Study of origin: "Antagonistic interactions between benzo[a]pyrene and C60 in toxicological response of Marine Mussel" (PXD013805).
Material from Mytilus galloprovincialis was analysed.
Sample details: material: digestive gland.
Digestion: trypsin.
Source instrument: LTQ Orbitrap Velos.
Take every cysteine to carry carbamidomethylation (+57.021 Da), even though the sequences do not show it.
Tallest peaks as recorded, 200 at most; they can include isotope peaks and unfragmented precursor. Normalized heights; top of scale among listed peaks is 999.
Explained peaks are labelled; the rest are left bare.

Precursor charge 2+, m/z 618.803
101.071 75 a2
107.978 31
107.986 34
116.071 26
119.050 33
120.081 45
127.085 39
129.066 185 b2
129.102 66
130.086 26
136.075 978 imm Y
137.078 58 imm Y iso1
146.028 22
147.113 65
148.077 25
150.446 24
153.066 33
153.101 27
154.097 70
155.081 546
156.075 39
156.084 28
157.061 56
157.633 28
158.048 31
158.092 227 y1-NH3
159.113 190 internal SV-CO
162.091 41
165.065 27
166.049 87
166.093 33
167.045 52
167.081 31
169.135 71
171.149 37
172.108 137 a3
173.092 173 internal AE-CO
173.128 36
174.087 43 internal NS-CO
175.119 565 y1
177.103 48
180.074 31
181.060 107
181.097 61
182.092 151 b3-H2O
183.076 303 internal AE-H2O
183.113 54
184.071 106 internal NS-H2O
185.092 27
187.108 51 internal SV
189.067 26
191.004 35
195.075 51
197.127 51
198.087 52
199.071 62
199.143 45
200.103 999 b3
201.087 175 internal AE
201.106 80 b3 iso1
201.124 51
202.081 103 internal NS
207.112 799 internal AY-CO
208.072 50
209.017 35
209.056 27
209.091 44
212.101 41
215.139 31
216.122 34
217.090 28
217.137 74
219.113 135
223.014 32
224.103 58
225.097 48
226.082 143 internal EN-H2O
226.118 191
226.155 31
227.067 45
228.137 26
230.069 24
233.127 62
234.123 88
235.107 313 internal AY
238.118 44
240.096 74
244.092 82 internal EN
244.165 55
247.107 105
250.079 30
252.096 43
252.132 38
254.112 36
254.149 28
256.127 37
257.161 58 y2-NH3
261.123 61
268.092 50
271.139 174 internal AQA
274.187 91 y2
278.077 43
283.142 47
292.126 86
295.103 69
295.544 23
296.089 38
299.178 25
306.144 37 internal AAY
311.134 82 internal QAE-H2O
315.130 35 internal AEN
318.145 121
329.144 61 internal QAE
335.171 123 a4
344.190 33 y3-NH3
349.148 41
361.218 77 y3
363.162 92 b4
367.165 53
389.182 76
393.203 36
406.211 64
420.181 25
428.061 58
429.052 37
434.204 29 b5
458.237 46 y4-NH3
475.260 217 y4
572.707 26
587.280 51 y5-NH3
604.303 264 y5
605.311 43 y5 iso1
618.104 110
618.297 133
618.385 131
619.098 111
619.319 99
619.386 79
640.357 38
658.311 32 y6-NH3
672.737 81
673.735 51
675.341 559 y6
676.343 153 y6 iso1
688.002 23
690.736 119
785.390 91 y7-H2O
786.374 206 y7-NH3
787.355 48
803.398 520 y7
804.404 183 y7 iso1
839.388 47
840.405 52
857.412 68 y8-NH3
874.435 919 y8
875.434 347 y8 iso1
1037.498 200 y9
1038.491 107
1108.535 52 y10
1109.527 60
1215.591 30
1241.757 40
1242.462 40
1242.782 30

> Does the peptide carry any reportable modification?
None.

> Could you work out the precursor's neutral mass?
1235.591 Da [(m/z − 1.00728) × 2].

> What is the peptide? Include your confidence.
GAAYAQAENSVR
How sure: 0.99

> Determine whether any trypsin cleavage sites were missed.
No.

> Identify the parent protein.
2-hydroxyacyl-CoA lyase 1 (MGAL_10B080519, A0A8B6GF16), residues 217 to 228 (other genes whose proteins hold it: 1).